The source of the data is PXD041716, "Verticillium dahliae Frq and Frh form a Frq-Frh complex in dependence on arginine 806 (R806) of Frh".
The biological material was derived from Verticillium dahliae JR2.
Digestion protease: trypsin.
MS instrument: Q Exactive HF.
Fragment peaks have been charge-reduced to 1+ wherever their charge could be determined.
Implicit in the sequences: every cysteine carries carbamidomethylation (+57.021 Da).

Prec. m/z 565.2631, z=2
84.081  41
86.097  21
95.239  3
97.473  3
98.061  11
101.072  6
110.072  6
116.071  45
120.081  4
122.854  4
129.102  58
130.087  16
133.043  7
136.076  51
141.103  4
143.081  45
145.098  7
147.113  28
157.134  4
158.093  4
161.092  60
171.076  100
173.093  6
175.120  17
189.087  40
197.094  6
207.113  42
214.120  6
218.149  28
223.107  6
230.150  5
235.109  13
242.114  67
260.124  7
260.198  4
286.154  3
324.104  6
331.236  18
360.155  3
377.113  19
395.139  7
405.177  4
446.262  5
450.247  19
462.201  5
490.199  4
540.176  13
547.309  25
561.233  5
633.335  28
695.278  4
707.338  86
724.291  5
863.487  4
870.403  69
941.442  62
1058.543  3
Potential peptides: {"STAYCTDIAK": "99%"}
Calculated mass: 1128.5121 Da
Precursor mass error: -0.4 ppm
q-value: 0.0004
Residues the ladder does not order: S1-T2
Assigned peaks:
84.081  41 K-NH3 immonium
86.097  21 L/I immonium
95.239  3 ?
97.473  3 ?
98.061  11 ?
101.072  6 ?
110.072  6 ?
116.071  45 ?
120.081  4 ?
122.854  4 ?
129.102  58 y_1-H2O
130.087  16 y_1-NH3
133.043  7 C(cam) immonium
136.076  51 Y immonium
141.103  4 ?
143.081  45 ?
145.098  7 TA-CO internal
147.113  28 y_1
157.134  4 ?
158.093  4 ?
161.092  60 a_2
171.076  100 b_2-H2O
173.093  6 TA internal
175.120  17 ?
189.087  40 b_2
197.094  6 ?
207.113  42 AY-CO internal
214.120  6 ?
218.149  28 y_2
223.107  6 ?
230.150  5 ?
235.109  13 AY internal
242.114  67 b_3-H2O
260.124  7 b_3
260.198  4 ?
286.154  3 ?
324.104  6 YC internal
331.236  18 y_3
360.155  3 ?
377.113  19 CTD internal
395.139  7 AYC internal
405.177  4 b_4-H2O
446.262  5 y_4
450.247  19 ?
462.201  5 ?
490.199  4 CTDI internal
540.176  13 YCTD internal
547.309  25 y_5
561.233  5 ?
633.335  28 ?
695.278  4 ?
707.338  86 y_6
724.291  5 ?
863.487  4 ?
870.403  69 y_7
941.442  62 y_8
1058.543  3 ?